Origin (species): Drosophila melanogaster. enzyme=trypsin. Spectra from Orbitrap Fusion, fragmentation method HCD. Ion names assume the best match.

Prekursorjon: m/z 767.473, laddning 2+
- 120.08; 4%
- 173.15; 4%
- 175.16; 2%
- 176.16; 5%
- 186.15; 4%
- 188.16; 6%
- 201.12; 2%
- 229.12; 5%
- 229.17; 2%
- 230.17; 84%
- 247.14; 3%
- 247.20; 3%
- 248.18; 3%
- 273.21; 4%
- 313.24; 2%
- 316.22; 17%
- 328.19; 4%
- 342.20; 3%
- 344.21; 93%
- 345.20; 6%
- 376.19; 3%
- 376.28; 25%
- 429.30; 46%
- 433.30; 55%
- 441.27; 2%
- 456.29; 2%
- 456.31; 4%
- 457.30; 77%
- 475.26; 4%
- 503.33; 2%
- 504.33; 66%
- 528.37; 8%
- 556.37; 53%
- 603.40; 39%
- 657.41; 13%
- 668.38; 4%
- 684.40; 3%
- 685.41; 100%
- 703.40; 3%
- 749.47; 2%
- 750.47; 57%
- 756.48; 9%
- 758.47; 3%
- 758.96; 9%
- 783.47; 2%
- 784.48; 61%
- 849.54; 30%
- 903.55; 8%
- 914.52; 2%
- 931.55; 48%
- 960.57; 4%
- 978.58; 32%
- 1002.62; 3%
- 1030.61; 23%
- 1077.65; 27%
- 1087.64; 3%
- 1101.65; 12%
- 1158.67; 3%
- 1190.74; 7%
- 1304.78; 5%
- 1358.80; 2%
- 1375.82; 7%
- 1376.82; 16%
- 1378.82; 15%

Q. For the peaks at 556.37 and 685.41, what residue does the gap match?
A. The spacing of 129.04 matches glutamate (E), whose residue mass is 129.04.

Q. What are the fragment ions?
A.
376.28: y(1)+
433.30: y(2)+
504.33: y(3)+
603.40: y(4)+
750.47: y(5)+
849.54: y(6)+
978.58: y(7)+
1077.65: y(8)+
1190.74: y(9)+
344.21: b(1)+
457.30: b(2)+
556.37: b(3)+
685.41: b(4)+
784.48: b(5)+
931.55: b(6)+
1030.61: b(7)+
1101.65: b(8)+
1158.67: b(9)+
960.57: y(7)-H2O+
668.38: b(4)-NH3+
914.52: b(6)-NH3+
316.22: a(1)+
429.30: a(2)+
528.37: a(3)+
657.41: a(4)+
756.48: a(5)+
903.55: a(6)+
1002.62: a(7)+
758.47: prec-H2O++
758.96: prec-NH3++
201.12: int. VE-CO
229.12: int. VE
247.14: int. VF
328.19: int. VEV
342.20: int. IVE
376.19: int. EVF
441.27: int. IVEV
475.26: int. VEVF
120.08: immonium F
230.17: intact tag

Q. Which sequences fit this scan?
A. [+229.1629]-NIVEVFVAGK[+229.1629], 99%